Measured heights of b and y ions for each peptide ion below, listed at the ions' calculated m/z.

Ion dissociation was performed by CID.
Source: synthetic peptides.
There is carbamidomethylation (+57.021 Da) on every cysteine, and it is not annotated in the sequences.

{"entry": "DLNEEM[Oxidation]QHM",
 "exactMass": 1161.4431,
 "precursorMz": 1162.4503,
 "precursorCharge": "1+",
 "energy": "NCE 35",
 "mz_values": [415.176,472.204,562.211,601.246,691.254,748.282,820.296,876.340,934.339,1013.399,1047.423],
 "intensity_values": [40,20,140,60,130,80,90,130,190,1000,750],
 "annotation": ["y3","b4","y4","b5","y5","b6","y6","b7","y7","b8","y8"]}

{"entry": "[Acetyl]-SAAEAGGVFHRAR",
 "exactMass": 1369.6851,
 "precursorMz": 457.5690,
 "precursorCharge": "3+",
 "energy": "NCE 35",
 "mz_values": [175.119,201.087,272.124,343.696,393.230,401.167,402.257,421.741,450.252,472.204,485.770,529.225,550.291,563.275,586.247,598.794,621.329],
 "intensity_values": [20,100,180,40,20,150,20,110,400,50,460,20,1000,20,370,10,230],
 "annotation": ["y1","b2","b3","y5 2+","y6 2+","b4","y3","y7 2+","y8 2+","b5","y9 2+","b6","y10 2+","b11 2+","b7","b12 2+","y12 2+"]}

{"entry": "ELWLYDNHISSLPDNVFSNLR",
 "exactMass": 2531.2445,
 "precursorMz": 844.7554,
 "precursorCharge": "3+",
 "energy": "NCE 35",
 "mz_values": [243.134,245.143,288.203,368.211,402.246,425.233,429.213,482.746,489.278,531.272,536.248,542.297,587.814,631.330,636.346,674.846,679.822,705.361,731.388,735.415,736.364,784.891,820.388,849.458,856.939,899.426,914.453,934.430,948.960,964.485,995.984,1022.494,1052.526,1061.537,1066.010,1071.489,1123.032,1145.566,1174.621,1179.574,1184.573,1261.654,1271.605,1348.686,1358.638,1461.770,1471.722],
 "intensity_values": [32,32,21,53,53,53,96,64,245,776,43,96,85,74,660,96,160,117,255,117,266,106,128,53,43,106,223,43,319,138,542,138,340,1000,43,53,43,287,96,64,64,43,43,32,32,21,170],
 "annotation": ["b2","y4 2+","y2","y6 2+","y3","y7 2+","b3","y8 2+","y4","y9 2+","b8 2+","b4","y10 2+","y11 2+","y5","y12 2+","b11 2+","b5","y13 2+","y6","b12 2+","b13 2+","b6","y7","y15 2+","b15 2+","y16 2+","b7","b16 2+","y8","y17 2+","b17 2+","y18 2+","y9","b18 2+","b8","b19 2+","y19 2+","y10","b20 2+","b9","y11","b10","y12","b11","y13","b12"]}

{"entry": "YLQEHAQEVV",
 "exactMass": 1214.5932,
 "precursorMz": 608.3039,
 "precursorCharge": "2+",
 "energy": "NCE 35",
 "mz_values": [217.155,277.155,346.197,405.213,435.709,470.230,500.230,526.772,534.256,549.764,742.352,811.394,870.410,939.453,999.453,1098.521],
 "intensity_values": [30,30,20,10,20,20,370,50,10,1000,20,10,90,100,190,40],
 "annotation": ["y2","b2","y3","b3","b7 2+","y8 2+","b8 2+","y9 2+","b4","b9 2+","b6","y7","b7","y8","b8","b9"]}